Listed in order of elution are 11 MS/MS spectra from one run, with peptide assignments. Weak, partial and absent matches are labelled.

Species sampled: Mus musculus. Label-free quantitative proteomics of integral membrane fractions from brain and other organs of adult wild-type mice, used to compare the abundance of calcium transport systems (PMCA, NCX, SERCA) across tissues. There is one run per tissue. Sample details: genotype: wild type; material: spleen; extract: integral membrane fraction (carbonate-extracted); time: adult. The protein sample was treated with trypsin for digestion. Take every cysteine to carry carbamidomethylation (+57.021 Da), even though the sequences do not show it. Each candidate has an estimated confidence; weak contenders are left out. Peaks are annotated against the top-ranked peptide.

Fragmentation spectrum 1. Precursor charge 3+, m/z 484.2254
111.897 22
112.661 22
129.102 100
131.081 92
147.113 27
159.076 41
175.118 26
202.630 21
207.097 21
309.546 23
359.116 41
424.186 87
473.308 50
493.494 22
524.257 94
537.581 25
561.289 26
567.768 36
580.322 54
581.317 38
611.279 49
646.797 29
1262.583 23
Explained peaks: y_1 +K (147.113) | y_5 (561.289) | y_9(2+) (524.257) | y_10(2+) +S (567.768) | y_11(2+) +S (611.279) | y_12(2+) +A (646.797) | b_2 +AS (159.076) | y_1-H2O (129.102) | a_2 (131.081) | EN[+0.9840]N internal (359.116)
Matches:
1. ASASSEN[+0.9840]NKPETSK	50%
2. ASASSENN[+0.9840]KPETSK	40%
The site of the modification is ambiguous.
Organism: Mus musculus

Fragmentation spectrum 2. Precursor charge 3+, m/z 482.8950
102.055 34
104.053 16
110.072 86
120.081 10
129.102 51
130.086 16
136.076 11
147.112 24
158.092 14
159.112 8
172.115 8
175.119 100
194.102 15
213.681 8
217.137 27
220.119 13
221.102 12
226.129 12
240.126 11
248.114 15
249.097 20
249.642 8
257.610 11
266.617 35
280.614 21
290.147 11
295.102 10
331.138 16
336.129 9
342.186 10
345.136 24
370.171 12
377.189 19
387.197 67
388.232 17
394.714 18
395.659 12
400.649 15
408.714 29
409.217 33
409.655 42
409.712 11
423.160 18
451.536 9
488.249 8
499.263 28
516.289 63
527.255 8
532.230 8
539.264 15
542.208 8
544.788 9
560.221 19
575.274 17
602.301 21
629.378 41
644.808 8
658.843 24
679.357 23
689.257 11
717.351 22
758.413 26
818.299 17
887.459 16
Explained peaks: y_1 +R (175.119) | y_3 +NV (388.232) | y_4 +Q (516.289) | y_5 +I (629.378) | y_6 +E (758.413) | y_7 +E (887.459) | b_2 +[+27.9949]-EH (295.102) | b_3 +Q (423.160) | b_4 +H (560.221) | b_4(2+) (280.614) | b_5 +E (689.257) | b_5(2+) (345.136) | b_6 +E (818.299) | b_6(2+) (409.655) | y_1-NH3 (158.092) | y_4-NH3 (499.263) | b_4-H2O (542.208) | b_5-H2O(2+) (336.129) | b_6-H2O(2+) (400.649) | a_4 (532.230) | Imm-E (102.055) | Imm-H (110.072)
Matches:
1. [+27.9949]-EHQHEEIQNVR	85%
2. something else	15%
Formula: C59H91N21O22 | Backbone bonds with an ion: 8 of 10 | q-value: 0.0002 | Organism: Mus musculus

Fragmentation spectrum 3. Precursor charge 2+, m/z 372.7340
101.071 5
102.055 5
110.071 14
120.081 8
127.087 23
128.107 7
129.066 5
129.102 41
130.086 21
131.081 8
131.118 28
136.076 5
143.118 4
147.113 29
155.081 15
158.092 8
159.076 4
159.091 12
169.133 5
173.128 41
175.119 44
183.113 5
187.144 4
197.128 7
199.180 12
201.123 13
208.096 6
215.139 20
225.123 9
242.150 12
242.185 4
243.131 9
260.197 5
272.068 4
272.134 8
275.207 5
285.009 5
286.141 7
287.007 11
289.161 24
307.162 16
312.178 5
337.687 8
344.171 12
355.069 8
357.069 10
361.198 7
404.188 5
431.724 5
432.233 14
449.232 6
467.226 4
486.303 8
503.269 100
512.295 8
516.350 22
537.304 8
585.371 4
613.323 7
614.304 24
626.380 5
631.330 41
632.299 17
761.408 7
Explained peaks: y_1 +K (147.113) | y_2 +K (275.207) | y_5 +GAL (516.350) | b_3 +[+27.9949]-SLG (286.141) | y_1-H2O (129.102) | y_1-NH3 (130.086) | a_2 (201.123)
Matches:
1. [+27.9949]-SLGALKK	20%
2. TLASPKK	15%
3. something else	65%
Different peptides fit this precursor.

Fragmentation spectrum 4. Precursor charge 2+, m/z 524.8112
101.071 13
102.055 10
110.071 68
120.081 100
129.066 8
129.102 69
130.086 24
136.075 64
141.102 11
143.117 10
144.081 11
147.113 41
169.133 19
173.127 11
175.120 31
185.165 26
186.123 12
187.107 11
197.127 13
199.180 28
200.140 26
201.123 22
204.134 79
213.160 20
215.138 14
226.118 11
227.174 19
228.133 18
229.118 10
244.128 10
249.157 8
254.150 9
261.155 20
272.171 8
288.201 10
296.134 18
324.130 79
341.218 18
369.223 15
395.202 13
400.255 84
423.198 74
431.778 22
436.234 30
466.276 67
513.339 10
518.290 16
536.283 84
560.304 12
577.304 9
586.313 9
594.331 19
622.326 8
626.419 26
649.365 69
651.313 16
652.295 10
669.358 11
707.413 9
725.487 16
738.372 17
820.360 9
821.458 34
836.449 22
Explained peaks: y_1 +K (147.113) | y_2 +G (204.134) | y_4 +PV (400.255) | y_5 +I (513.339) | y_6 +I (626.419) | y_7 +V (725.487) | y_8(2+) +H (431.778) | b_3 +[+27.9949]-GTH (324.130) | b_4 +V (423.198) | b_5 +I (536.283) | b_6 +I (649.365) | y_1-H2O (129.102) | y_1-NH3 (130.086) | y_2-H2O (186.123) | y_2-NH3 (187.107) | a_3 (296.134) | a_4 (395.202) | PV-CO internal (169.133) | VI-CO internal (185.165) | PV internal (197.127) | II-CO internal (199.180) | VI internal (213.160) | II internal (227.174) | PVG internal (254.150) | Imm-H (110.071)
Matches:
1. [+27.9949]-GTHVIIPVGK	80%
2. GT[+27.9949]HVIIPVGK	10%
The site of the modification is ambiguous.
Organism: Mus musculus

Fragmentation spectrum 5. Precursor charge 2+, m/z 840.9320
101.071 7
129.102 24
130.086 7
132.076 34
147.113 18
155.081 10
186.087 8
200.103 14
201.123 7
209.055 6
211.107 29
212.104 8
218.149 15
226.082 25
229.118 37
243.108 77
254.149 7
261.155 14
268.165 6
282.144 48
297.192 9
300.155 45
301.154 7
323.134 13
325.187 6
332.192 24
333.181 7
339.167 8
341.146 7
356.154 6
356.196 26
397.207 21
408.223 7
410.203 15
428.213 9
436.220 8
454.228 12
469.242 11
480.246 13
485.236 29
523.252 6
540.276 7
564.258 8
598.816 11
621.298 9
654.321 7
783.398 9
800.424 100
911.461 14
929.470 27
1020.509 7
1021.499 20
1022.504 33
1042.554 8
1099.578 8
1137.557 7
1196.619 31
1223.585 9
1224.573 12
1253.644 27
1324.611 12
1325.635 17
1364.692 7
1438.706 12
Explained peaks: y_1 +K (147.113) | y_2 +N (261.155) | y_3 +A (332.192) | y_8 (800.424) | y_9 +E (929.470) | y_10 +L (1042.554) | y_11 +G (1099.578) | y_12 +P (1196.619) | y_12(2+) (598.816) | y_13 +G (1253.644) | b_2 +[+27.9949]-VT (229.118) | b_3 +A (300.155) | b_4 +Q (428.213) | b_5 +G (485.236) | y_1-H2O (129.102) | y_1-NH3 (130.086) | y_8-NH3 (783.398) | y_9-H2O (911.461) | b_2-H2O (211.107) | b_3-H2O (282.144) | b_4-H2O (410.203) | b_7-H2O (621.298) | a_2 (201.123) | GP internal (155.081) | QG internal (186.087) | AQ internal (200.103) | GPG internal (212.104) | PGL internal (268.165) | GPGL internal (325.187) | PSGN internal (356.154) | PGLE internal (397.207) | PSGNI internal (469.242) | PSGNIA internal (540.276) | Imm-Q (101.071)
Matches:
1. [+27.9949]-VTAQGPGLEPSGNIANK	70%
2. VT[+27.9949]AQGPGLEPSGNIANK	15%
3. something else	15%
The site of the modification is ambiguous.
Organism: Mus musculus

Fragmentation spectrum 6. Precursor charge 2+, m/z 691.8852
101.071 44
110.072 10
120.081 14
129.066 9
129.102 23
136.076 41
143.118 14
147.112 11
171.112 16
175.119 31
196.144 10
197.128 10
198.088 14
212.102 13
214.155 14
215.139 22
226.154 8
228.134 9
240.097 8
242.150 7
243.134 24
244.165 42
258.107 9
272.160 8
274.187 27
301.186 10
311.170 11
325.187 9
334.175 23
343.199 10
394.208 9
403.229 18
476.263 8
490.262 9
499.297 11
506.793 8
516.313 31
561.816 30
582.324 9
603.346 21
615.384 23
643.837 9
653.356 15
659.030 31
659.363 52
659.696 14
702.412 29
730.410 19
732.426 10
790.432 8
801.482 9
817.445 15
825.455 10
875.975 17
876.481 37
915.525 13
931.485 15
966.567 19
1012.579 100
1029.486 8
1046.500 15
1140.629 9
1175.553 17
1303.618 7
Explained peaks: y_1 +R (175.119) | y_3 +LS[+27.9949] (403.229) | y_4 +S (490.262) | y_5 +I (603.346) | y_6 +V (702.412) | y_7 +V (801.482) | y_8 +N (915.525) | y_9 +P (1012.579) | y_9(2+) (506.793) | y_10 +Q (1140.629) | b_2 +LE (243.134) | y_10-H2O(2+) (561.816) | b_8-NH3 (876.481) | a_2 (215.139) | a_3 (343.199) | PNV internal (311.170) | Imm-Q (101.071)
Matches:
1. LEQPNVVISLS[+27.9949]R	80%
2. LEQPNVVIS[+27.9949]LSR	5%
The site of the modification is ambiguous.

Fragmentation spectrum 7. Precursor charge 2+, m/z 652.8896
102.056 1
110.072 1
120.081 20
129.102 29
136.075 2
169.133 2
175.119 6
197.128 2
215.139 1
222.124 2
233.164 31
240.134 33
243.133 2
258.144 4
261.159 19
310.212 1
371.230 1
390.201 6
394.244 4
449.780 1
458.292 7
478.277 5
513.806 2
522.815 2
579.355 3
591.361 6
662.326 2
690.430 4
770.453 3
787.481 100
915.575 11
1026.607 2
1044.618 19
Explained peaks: y_1 +R (175.119) | y_4 +GFV (478.277) | y_5 +L (591.361) | y_6 +V (690.430) | y_7 +P (787.481) | y_7(2+) (394.244) | y_8 +K (915.575) | y_8(2+) (458.292) | y_9 +E (1044.618) | y_9(2+) (522.815) | y_10(2+) +L (579.355) | b_2 +FL (261.159) | b_3 +E (390.201) | y_7-NH3 (770.453) | y_8-NH3(2+) (449.780) | y_9-H2O (1026.607) | y_9-H2O(2+) (513.806) | a_2 (233.164) | PV-CO internal (169.133) | PV internal (197.128) | LE-CO internal (215.139) | EK-H2O internal (240.134) | LE internal (243.133) | EK internal (258.144) | PVL internal (310.212) | LEK internal (371.230) | Imm-E (102.056) | Imm-F (120.081)
Matches:
1. FLEKPVLGFVR	99%
Formula: C64H101N15O14 | Backbone bonds with an ion: 8 of 10 | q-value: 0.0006 | Organism: Mus musculus

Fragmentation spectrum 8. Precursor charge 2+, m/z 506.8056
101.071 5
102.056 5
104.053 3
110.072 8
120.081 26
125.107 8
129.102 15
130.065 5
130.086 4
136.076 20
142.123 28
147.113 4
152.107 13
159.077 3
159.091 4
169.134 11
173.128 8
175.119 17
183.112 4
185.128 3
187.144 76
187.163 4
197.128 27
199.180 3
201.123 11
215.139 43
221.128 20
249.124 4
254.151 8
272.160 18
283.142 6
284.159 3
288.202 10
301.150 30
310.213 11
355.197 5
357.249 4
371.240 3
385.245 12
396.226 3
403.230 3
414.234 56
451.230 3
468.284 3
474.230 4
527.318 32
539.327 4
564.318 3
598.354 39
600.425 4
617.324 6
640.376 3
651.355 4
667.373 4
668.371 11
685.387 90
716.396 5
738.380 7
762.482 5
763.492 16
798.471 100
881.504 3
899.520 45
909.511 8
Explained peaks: y_1 +K (147.113) | y_3 +D[-18.0106]G (301.150) | y_4 +L (414.234) | y_5 +L (527.318) | y_6 +A (598.354) | y_7 +S (685.387) | y_8 +L (798.471) | y_9 +T (899.520) | b_2 +LT (215.139) | y_1-H2O (129.102) | y_1-NH3 (130.086) | y_3-H2O (283.142) | y_4-H2O (396.226) | y_7-H2O (667.373) | y_9-H2O (881.504) | b_2-H2O (197.128) | b_3-H2O (310.213) | b_5-H2O (468.284) | a_2 (187.144) | SA internal (159.077) | LS-CO internal (173.128) | LS-H2O internal (183.112) | AL internal (185.128) | LS internal (201.123) | LSA-H2O internal (254.151) | LSA internal (272.160) | LSAL internal (385.245)
Matches:
1. LTLSALLD[-18.0106]GK	45%
2. LTLSALID[-18.0106]GK	45%
Leucine and isoleucine cannot be told apart here.

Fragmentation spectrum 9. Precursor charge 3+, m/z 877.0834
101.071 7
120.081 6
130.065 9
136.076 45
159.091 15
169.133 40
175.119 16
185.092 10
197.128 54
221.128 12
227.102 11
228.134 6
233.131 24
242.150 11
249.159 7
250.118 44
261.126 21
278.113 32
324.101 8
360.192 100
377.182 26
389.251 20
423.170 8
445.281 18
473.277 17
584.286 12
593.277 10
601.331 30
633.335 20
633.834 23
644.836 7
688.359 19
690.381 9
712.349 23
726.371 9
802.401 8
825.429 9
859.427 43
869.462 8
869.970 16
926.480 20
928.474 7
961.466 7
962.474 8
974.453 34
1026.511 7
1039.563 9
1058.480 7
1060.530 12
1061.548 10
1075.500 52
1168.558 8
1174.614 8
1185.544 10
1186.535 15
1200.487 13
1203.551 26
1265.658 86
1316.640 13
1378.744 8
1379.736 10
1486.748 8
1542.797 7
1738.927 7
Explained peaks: y_1 +R (175.119) | y_3 +TL (389.251) | y_5 +PD (601.331) | y_6 +S (688.359) | y_7 +N (802.401) | y_8 +G (859.427) | y_9 +N[+0.9840] (974.453) | y_10 +T (1075.500) | y_11 +Q (1203.551) | y_12 +L (1316.640) | y_14 +GL (1486.748) | b_2 +NY (278.113) | b_3 +V (377.182) | y_10-NH3 (1058.480) | y_11-H2O (1185.544) | y_11-NH3 (1186.535) | y_11-H2O(2+) (593.277) | a_2 (250.118) | YVC internal (423.170) | Imm-Q (101.071) | Imm-Y (136.076) | Imm-W (159.091)
Matches:
1. NYVCYVTGWGLLQTN[+0.9840]GNSPDTLR	99%
Formula: C115H173N31O38S | Backbone bonds with an ion: 13 of 22 | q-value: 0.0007 | Organism: Mus musculus

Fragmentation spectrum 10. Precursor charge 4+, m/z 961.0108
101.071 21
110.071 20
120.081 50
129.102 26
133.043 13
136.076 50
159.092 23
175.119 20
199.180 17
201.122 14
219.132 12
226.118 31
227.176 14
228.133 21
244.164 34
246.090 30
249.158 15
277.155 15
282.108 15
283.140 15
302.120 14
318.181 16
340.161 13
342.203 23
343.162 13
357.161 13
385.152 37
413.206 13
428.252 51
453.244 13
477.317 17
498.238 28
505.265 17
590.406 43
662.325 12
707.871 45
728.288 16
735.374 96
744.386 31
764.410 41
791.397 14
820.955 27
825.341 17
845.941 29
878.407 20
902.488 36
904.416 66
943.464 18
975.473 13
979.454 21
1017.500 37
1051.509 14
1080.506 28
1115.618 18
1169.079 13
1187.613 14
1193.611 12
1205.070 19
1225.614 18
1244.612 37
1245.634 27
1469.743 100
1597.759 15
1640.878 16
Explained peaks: y_2 +PK (244.164) | y_4 +PS (428.252) | y_7 +STQ (744.386) | y_8 +C (904.416) | y_9 +L (1017.500) | y_11 +GL (1187.613) | y_12 +G (1244.612) | y_14 +PQ (1469.743) | y_14(2+) (735.374) | b_2 +LL (227.176) | b_4 +IH (477.317) | b_5 +I (590.406) | b_10 (1115.618) | b_13(2+) +PSD (707.871) | b_14(2+) +L (764.410) | b_15 +L (1640.878) | b_15(2+) (820.955) | b_16(2+) +Y (902.488) | y_1-H2O (129.102) | a_2 (199.180) | QP internal (226.118) | VQ internal (228.133) | LY-CO internal (249.158) | LY internal (277.155) | PGQ internal (283.140) | PQGG internal (340.161) | DLL internal (342.203) | DVQ internal (343.162) | PSDL internal (413.206) | VQPQ internal (453.244) | DLLY internal (505.265) | Imm-Q (101.071) | Imm-H (110.071) | Imm-C(cam) (133.043) | Imm-Y (136.076)
Matches:
1. LLIHIPGQS[+27.9949]QPSDLLYILDVQPQGGLLCSTQPSPK	35%
2. something else	65%

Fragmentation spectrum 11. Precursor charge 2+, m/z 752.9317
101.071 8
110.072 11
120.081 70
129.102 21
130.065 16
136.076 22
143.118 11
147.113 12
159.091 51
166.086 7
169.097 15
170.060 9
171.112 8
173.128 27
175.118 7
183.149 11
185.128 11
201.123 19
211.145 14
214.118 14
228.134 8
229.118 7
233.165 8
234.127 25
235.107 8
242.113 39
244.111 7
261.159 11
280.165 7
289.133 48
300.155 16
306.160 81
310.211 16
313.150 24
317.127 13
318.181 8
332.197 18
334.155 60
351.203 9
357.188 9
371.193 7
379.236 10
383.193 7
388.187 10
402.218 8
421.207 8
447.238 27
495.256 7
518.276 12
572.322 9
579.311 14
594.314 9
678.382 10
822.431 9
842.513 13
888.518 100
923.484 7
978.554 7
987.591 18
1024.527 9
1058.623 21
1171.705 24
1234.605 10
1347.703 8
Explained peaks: y_1 +K (147.113) | y_3 +GF (351.203) | y_5 +S[+27.9949]L (579.311) | y_6 +V (678.382) | y_8 +PL (888.518) | y_9 +V (987.591) | y_10 +A (1058.623) | y_11 +L (1171.705) | b_2 +WF (334.155) | b_3 +L (447.238) | b_4 +A (518.276) | y_1-H2O (129.102) | a_2 (306.160) | AV-CO internal (143.118) | AV internal (171.112) | PL-CO internal (183.149) | LA internal (185.128) | S[+27.9949]L-CO internal (201.123) | PL internal (211.145) | S[+27.9949]L internal (229.118) | FL-CO internal (233.165) | FL internal (261.159) | VPL internal (310.211) | LGF internal (318.181) | FLA internal (332.197) | Imm-F (120.081) | Imm-W (159.091)
Matches:
1. WFLAVPLVS[+27.9949]LGFK	90%
Formula: C77H113N15O16 | Backbone bonds with an ion: 8 of 12 | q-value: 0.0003 | Organism: Mus musculus